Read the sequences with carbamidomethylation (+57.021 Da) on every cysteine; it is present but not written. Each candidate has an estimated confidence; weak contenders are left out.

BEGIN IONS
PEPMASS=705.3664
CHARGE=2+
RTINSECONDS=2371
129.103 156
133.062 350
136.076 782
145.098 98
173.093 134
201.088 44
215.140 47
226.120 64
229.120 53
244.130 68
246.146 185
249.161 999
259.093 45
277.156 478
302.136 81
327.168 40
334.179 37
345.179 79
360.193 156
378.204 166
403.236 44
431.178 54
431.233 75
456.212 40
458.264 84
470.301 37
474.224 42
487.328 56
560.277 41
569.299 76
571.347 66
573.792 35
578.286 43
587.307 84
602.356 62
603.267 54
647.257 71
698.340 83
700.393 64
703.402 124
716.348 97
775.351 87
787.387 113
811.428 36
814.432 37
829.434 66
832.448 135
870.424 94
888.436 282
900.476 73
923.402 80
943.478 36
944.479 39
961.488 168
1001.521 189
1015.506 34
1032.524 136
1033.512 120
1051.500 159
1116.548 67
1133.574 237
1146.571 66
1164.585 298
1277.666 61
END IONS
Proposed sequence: YLTAEETDKIIN (prob. 0.99)
Mods: none
Molecular formula: C62H100N14O23
Calculated mass: 1408.7086 Da
Precursor mass error: +6.9 ppm
Explained intensity: 75%
Stretches of unproven order: Y1-L2
Fragment matches: 133.062: y(1) | 136.076: immonium Y | 145.098: internal TA-CO | 173.093: internal TA | 201.088: internal AE | 215.140: internal LT | 229.120: y(2)-NH3 | 244.130: internal DK | 246.146: y(2) | 249.161: a(2) | 259.093: internal EE | 277.156: b(2) | 302.136: internal TAE | 327.168: internal TDK-H2O | 345.179: internal TDK | 360.193: b(3)-H2O | 378.204: b(3) | 431.178: internal TAEE | 431.233: b(4)-H2O | 458.264: internal TDKI | 470.301: y(4)-NH3 | 474.224: internal ETDK | 487.328: y(4) | 560.277: b(5)-H2O | 573.792: b(10)-H2O(2+) | 578.286: b(5) | 602.356: y(5) | 703.402: y(6) | 814.432: y(7)-H2O | 832.448: y(7) | 923.402: b(8) | 943.478: y(8)-H2O | 944.479: y(8)-H2O+i | 961.488: y(8) | 1015.506: y(9)-NH3 | 1032.524: y(9) | 1051.500: b(9) | 1116.548: y(10)-NH3 | 1133.574: y(10) | 1146.571: b(10)-H2O | 1164.585: b(10) | 1277.666: b(11)

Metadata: The sample material stems from Homo sapiens. Which fragmentation method? HCD.